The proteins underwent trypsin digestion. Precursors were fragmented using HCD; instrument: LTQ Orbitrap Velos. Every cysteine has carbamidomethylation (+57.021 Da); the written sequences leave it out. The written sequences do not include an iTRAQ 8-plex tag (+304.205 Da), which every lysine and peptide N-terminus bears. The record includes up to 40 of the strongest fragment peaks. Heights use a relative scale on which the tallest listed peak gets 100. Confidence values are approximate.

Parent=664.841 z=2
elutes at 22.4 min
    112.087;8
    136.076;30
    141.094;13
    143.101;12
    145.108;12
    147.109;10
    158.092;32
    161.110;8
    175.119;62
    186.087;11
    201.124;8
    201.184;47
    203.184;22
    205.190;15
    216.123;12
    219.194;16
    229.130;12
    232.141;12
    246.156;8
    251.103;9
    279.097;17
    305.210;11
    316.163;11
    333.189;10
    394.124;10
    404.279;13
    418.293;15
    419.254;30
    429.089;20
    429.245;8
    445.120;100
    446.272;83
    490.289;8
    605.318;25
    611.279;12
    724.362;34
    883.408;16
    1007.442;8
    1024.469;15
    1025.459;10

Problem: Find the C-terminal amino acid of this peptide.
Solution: Arginine, R.

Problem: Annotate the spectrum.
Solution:
| m/z | ion |
|---|---|
| 112.087 | immonium R-NH3 |
| 136.076 | immonium Y |
| 158.092 | y1-NH3 |
| 175.119 | y1 |
| 201.124 | internal LS |
| 229.130 | y2-NH3 |
| 246.156 | y2 |
| 251.103 | internal DY-CO |
| 279.097 | internal DY |
| 305.210 | tag ion |
| 316.163 | y3-NH3 |
| 333.189 | y3 |
| 394.124 | internal DYD |
| 419.254 | b1 |
| 429.245 | y4-NH3 |
| 446.272 | y4 |
| 490.289 | b2 |
| 605.318 | b3 |
| 724.362 | y6 |
| 883.408 | b5 |

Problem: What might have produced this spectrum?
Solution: NADYDLSAR
How sure: near certain

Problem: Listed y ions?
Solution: y1, y2, y3, y4 and y6.

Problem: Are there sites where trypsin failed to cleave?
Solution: Missed sites: 0.